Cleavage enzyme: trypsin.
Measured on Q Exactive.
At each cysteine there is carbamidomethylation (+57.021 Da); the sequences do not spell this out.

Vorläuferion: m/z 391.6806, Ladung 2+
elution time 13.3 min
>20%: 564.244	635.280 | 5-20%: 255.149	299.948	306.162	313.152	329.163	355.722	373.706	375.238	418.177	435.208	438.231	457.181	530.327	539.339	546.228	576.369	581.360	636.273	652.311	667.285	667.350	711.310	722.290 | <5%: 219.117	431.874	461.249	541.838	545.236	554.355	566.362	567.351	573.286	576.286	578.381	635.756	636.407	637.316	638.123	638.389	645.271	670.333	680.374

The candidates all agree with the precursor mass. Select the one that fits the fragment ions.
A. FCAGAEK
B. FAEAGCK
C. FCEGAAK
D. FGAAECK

Candidate B, FAEAGCK.

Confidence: 85%
Interpreted peaks: 435.208 [y4], 564.244 [y5], 635.280 [y6], 219.117 [b2], 418.177 [y4-NH3], 546.228 [y5-H2O]